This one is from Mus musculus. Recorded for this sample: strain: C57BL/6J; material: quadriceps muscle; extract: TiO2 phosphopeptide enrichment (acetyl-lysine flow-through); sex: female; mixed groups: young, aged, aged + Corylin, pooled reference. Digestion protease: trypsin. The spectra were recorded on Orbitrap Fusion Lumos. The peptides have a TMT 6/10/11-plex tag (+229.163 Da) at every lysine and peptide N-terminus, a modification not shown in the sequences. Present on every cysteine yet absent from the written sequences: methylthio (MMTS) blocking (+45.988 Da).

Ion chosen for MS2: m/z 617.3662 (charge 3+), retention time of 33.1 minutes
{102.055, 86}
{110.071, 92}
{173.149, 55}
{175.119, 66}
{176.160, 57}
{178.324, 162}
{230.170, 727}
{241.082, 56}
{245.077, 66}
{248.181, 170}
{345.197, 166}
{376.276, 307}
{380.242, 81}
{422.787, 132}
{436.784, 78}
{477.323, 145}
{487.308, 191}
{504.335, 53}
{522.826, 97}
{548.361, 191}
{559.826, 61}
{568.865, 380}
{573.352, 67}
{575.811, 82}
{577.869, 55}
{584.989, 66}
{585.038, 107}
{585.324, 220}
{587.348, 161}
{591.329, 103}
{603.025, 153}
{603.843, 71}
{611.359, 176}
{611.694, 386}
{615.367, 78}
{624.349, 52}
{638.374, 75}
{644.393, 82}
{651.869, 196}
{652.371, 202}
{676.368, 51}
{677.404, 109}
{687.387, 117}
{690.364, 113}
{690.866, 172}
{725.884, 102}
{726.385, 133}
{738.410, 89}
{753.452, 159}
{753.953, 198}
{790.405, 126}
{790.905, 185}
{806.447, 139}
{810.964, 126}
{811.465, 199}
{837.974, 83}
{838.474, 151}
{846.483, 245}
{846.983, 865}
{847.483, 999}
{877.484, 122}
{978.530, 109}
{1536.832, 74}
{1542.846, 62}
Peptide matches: {"DGKITAEEATK": "99%"}
PTMs: only the fixed ones
Elemental formula: C72[13C]12H143N16[15N]3O26
Error: +0.1 ppm
Explained intensity: 40%
Backbone bonds with an ion: 9 of 10
Protein: ATP-dependent 6-phosphofructokinase, muscle type (Pfkm, P47857)
Observed mass: 1849.077 Da
Interpreted peaks:
| m/z | ion |
|---|---|
| 230.170 | tag ion |
| 611.694 | precursor-NH3^3 |
| 376.276 | y1 |
| 652.371 | b8^2 13C |
| 753.953 | y10^2 13C |
| 651.869 | b8^2 |
| 487.308 | b5^2 |
| 548.361 | y3 |
| 611.359 | precursor-H2O^3 |
| 345.197 | b1 |
| 587.348 | b7^2 |
| 753.452 | y10^2 |
| 477.323 | y2 |
| 806.447 | y5 |
| 877.484 | y6 |
| 687.387 | b9^2 |
| 978.530 | y7 |
| 677.404 | y4 |
| 522.826 | b6^2 |
| 102.055 | E immonium |
| 380.242 | b3^2 |
| 436.784 | b4^2 |